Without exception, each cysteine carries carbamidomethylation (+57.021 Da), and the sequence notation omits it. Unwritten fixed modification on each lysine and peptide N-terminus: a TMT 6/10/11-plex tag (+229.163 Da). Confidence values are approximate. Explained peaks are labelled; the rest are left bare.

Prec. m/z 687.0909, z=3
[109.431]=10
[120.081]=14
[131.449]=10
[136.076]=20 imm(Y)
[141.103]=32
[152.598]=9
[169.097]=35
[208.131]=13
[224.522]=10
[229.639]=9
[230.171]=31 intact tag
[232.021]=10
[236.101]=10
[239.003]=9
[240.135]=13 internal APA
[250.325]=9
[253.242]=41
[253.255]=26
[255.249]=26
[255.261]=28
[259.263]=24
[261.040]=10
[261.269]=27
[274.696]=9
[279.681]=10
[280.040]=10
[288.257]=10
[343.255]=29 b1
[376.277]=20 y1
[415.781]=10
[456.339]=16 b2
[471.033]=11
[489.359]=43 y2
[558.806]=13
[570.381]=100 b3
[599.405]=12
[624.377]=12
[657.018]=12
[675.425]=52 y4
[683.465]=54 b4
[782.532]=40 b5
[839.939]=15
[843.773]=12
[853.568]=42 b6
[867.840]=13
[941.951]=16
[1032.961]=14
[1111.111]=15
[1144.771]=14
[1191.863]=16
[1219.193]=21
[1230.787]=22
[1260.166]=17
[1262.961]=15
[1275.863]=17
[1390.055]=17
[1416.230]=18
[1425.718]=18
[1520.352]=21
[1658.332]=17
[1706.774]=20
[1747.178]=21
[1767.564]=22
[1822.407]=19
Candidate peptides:
1. IINLVAPAYSLGEIK: 99%
Modifications: only the fixed ones
Molecular formula: C91[13C]8H165N19[15N]2O25
Calculated mass: 2058.2495 Da
Bond coverage: 9 of 14
Observed mass: 2058.251 Da
Order not shown by the fragments: P7-L11, G12-E13

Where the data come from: Source organism: Mytilus galloprovincialis. The study tests how two cryoprotectants, dimethyl sulfoxide and ethylene glycol, affect Mediterranean mussel oocytes, either alone with flash freezing or followed by monitored slow freezing, against seawater controls. Oocytes from four females were split into five treatments. The 20 samples were TMT-labelled and pooled, so each run holds a mix of conditions. Experimental condition: material: oocytes; multiplexed conditions: seawater control, DMSO 1.5 M, ethylene glycol 1.5 M, each cryoprotectant with flash freezing or monitored slow freezing; fraction: 7. Proteolysis: trypsin. Acquisition instrument: LTQ Orbitrap Elite.